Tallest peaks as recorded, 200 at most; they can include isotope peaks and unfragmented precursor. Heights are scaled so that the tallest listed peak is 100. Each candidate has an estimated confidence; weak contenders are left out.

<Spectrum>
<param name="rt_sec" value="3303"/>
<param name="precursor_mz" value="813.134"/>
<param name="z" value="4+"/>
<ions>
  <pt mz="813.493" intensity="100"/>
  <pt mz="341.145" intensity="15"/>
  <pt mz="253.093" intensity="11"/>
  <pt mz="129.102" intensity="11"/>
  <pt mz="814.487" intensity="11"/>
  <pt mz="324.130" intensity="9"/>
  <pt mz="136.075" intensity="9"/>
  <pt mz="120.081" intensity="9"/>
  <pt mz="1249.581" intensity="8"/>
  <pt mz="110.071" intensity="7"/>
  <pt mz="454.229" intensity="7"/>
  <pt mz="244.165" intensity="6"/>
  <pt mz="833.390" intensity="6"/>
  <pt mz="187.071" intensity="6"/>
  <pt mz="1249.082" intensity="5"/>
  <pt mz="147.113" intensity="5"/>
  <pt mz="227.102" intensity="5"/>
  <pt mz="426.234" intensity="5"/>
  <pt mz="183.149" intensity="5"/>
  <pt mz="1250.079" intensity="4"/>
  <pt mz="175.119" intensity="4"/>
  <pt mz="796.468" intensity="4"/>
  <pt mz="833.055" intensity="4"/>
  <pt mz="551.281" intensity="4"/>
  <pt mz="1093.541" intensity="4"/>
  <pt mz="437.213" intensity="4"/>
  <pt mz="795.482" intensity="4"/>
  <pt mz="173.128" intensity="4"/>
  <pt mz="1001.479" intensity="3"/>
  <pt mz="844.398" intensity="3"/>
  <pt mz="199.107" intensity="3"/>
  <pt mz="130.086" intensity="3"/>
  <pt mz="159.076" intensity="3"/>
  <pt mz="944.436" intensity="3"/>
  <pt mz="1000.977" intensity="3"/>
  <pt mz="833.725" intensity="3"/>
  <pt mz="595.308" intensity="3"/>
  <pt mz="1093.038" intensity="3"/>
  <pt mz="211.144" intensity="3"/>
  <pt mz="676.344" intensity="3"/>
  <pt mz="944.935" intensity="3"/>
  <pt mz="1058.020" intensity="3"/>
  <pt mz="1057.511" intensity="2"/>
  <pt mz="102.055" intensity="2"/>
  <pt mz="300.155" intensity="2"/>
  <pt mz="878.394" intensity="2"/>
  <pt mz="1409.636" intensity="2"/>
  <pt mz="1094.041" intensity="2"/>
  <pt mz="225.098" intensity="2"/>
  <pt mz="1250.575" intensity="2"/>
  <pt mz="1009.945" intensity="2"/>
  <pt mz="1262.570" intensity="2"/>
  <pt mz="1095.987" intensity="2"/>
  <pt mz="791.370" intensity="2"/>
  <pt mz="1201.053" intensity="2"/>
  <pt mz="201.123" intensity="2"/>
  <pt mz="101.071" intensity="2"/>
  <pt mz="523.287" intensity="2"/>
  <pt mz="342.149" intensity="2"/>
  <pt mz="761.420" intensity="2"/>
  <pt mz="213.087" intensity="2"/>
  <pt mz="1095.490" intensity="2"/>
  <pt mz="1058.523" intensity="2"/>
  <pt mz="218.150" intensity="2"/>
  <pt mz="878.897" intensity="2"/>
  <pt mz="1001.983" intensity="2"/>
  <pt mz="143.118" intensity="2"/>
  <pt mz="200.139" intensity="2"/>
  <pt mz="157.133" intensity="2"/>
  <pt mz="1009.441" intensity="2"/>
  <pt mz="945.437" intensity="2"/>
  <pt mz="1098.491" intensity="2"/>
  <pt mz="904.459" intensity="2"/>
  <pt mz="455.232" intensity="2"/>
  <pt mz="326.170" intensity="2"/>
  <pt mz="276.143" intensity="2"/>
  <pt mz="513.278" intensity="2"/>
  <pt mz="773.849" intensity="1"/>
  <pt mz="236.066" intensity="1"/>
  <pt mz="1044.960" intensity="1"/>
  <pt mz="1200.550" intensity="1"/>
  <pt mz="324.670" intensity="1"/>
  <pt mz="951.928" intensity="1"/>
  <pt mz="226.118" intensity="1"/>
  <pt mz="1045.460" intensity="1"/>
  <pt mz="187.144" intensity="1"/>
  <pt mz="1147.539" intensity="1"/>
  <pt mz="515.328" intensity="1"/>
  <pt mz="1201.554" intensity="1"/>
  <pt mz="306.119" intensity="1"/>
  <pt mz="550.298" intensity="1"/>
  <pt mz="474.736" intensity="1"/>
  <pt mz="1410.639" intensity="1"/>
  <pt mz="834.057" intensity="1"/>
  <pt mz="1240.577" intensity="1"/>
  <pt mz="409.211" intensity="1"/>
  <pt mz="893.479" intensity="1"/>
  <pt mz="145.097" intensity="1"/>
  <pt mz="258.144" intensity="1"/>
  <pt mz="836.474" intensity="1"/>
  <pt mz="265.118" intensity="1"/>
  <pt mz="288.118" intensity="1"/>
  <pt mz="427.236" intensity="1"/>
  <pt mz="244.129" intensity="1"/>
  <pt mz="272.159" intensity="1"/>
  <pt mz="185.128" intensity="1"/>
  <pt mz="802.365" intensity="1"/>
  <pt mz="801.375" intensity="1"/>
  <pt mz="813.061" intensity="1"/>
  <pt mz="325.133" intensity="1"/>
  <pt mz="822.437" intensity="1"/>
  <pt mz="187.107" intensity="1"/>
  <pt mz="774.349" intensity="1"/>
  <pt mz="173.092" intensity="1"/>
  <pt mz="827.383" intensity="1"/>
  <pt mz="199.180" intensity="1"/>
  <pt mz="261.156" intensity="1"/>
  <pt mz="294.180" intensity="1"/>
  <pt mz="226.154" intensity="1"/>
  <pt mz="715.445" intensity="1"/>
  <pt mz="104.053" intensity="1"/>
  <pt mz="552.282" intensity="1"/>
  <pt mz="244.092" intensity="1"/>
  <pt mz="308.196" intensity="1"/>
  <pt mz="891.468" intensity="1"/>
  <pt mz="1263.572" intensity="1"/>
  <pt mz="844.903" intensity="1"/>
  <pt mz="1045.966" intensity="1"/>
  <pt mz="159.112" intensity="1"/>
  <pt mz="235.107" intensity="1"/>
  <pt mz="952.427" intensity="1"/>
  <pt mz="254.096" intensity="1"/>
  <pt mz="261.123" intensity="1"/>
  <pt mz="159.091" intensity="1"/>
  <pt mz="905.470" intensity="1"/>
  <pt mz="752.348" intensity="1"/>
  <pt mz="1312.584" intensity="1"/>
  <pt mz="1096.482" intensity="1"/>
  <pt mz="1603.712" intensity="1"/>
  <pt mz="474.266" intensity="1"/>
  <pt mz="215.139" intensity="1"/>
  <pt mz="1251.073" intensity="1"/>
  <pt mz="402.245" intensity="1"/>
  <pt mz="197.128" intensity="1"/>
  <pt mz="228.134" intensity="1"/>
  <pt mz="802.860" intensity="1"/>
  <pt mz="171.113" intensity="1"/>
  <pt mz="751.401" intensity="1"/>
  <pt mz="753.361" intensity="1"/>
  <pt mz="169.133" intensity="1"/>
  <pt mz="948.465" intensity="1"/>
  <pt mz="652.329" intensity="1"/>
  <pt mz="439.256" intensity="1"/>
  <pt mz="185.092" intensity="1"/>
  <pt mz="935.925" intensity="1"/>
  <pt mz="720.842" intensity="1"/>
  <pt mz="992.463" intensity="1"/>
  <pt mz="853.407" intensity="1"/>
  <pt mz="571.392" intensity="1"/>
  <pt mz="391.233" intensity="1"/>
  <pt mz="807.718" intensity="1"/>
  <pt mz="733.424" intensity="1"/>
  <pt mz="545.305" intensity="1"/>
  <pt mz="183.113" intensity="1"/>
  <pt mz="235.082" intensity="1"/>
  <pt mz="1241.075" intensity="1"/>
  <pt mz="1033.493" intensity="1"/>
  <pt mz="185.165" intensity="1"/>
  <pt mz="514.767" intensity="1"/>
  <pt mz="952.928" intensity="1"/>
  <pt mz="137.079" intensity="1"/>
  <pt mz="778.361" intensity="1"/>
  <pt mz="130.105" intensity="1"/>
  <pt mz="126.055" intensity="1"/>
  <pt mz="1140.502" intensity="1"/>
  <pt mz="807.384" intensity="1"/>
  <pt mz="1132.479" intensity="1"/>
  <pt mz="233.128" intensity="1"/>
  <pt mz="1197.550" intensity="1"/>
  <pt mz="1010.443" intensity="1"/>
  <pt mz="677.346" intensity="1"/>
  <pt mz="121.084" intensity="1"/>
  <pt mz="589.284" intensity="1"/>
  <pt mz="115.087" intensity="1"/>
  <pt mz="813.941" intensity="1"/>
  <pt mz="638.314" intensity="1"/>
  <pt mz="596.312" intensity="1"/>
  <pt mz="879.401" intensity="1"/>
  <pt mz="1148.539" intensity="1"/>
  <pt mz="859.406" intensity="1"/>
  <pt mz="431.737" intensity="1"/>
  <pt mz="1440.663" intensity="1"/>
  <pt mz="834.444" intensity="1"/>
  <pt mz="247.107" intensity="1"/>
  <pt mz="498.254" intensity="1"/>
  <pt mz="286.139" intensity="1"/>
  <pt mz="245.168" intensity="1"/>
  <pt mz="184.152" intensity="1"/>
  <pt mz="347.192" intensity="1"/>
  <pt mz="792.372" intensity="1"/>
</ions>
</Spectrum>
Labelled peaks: 147.11 = y1; 218.15 = y2; 347.19 = y3; 638.31 = y5; 752.35 = y6; 1098.49 = y8; 1197.55 = y9; 1312.58 = y10; 1440.66 = y11; 720.84 = y11^2+; 778.36 = y12^2+; 878.39 = y14^2+; 951.93 = y15^2+; 1009.44 = y16^2+; 1044.96 = y17^2+; 1095.49 = y18^2+; 1200.55 = y20^2+; 1249.08 = y21^2+; 833.06 = y21^3+; 187.07 = b2; 300.16 = b3; 129.10 = y1-H2O; 130.09 = y1-NH3; 200.14 = y2-H2O; 201.12 = y2-NH3; 1147.54 = b21-H2O^2+; 1240.58 = b22-H2O^2+; 159.08 = a2; 272.16 = a3; 288.12 = TAD internal; 308.20 = LPP internal; 341.15 = PEN internal; 454.23 = IPEN internal; 498.25 = PLTAD internal; 551.28 = PENLP internal; 595.31 = PPLTAD internal; 101.07 = Imm-Q; 102.06 = Imm-E; 120.08 = Imm-F; 136.08 = Imm-Y; 121.08 = Imm-F isotope; 130.11 = y1-H2O isotope; 137.08 = Imm-Y isotope; 342.15 = PEN internal isotope; 455.23 = IPEN internal isotope; 552.28 = PENLP internal isotope; 596.31 = PPLTAD internal isotope; 833.39 = y21^3+ isotope; 833.73 = y21^3+ 2nd isotope; 834.06 = y21^3+ 3rd isotope; 878.90 = y14^2+ isotope; 879.40 = y14^2+ 2nd isotope; 952.43 = y15^2+ isotope; 952.93 = y15^2+ 2nd isotope; 1009.95 = y16^2+ isotope; 1010.44 = y16^2+ 2nd isotope; 1045.46 = y17^2+ isotope; 1045.97 = y17^2+ 2nd isotope; 1095.99 = y18^2+ isotope; 1096.48 = y18^2+ 2nd isotope; 1201.05 = y20^2+ isotope; 1201.55 = y20^2+ 2nd isotope; 1241.08 = b22-H2O^2+ isotope; 1249.58 = y21^2+ isotope; 1250.08 = y21^2+ 2nd isotope; 1250.58 = y21^2+ 3rd isotope
Assignment: DAIPENLPPLTADFAEDKDVC(cam)K(cm)NYQEAK - 35%

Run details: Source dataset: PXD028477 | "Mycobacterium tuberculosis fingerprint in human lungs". The study covers Homo sapiens and Mycobacterium tuberculosis H37Rv. The sample: material: exhaled breath condensate; extract: total protein, trypsin digest. Proteins were digested with trypsin. Analysis was carried out on Q Exactive HF-X.